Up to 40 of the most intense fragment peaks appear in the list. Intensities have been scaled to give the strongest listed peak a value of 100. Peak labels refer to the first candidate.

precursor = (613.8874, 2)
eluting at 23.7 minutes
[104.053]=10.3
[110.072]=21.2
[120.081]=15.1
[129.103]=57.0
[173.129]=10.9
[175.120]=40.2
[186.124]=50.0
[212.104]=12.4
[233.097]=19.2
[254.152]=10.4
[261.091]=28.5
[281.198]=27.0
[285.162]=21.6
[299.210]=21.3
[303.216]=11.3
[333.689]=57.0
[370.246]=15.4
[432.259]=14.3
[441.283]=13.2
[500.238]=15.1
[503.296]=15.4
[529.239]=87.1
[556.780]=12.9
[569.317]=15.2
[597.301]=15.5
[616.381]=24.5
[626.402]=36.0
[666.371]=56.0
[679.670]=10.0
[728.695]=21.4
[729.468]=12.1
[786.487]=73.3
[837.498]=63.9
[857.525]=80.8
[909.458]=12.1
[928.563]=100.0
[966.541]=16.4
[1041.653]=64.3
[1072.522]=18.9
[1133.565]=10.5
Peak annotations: 175.120 is y1, 186.124 is b2, 281.198 is b3-18, 299.210 is b3, 370.246 is b4, 441.283 is b5, 503.296 is y4, 616.381 is y5, 729.468 is y6, 786.487 is y7, 857.525 is y8, 928.563 is y9, 1041.653 is y10
Ranking: {"GKLAAGLLLTNR": 0.99}
Modified residues: none; Chemical formula: C54H99N17O15; Share of listed intensity explained: 44%; Backbone bonds with an ion: 8 of 11; Protein's organism: Nitratidesulfovibrio vulgaris; Measured neutral mass: 1225.760 Da; Order not shown by the fragments: G1-K2, L9-N11

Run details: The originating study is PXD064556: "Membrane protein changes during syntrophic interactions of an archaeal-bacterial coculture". Organisms in this study: Nitratidesulfovibrio vulgaris str. Hildenborough and Methanococcus maripaludis S2. Conditions of this sample: material: whole cells; medium: CCMA medium, anaerobic, 37 °C; time: stationary phase. The digesting enzyme was trypsin. Acquisition: HCD on Orbitrap Exploris 480.